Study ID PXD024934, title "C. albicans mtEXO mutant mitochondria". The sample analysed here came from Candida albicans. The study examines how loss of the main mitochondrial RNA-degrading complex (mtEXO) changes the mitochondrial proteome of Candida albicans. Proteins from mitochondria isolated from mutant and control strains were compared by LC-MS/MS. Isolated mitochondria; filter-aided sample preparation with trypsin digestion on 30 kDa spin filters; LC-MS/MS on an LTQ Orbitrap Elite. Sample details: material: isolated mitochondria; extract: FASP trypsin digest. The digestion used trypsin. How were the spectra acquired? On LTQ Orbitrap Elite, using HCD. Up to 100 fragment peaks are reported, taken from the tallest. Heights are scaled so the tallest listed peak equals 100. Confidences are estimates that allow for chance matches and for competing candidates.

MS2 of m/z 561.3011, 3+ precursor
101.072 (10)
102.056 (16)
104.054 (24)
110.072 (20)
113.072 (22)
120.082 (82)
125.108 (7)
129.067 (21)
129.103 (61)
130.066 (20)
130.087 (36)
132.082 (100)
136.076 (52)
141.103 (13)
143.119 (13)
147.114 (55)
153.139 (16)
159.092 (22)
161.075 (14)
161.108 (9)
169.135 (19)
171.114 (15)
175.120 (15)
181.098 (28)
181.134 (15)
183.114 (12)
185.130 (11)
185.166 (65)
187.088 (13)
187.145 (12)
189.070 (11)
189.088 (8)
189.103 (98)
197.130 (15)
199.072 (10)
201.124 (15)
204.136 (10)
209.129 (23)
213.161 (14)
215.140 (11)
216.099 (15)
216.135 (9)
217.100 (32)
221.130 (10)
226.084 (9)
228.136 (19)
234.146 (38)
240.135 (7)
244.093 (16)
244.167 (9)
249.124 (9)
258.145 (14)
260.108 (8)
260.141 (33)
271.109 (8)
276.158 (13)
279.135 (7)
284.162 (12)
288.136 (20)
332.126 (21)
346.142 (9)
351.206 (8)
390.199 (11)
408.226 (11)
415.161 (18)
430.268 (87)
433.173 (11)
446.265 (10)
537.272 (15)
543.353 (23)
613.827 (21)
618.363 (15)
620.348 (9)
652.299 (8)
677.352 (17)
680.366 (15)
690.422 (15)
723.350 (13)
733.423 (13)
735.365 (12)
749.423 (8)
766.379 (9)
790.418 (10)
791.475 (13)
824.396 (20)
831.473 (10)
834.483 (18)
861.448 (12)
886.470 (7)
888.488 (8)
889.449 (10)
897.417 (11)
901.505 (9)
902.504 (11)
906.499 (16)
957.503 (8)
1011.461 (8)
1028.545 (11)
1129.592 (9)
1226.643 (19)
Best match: unknown
Precursor neutral mass: 1680.881 Da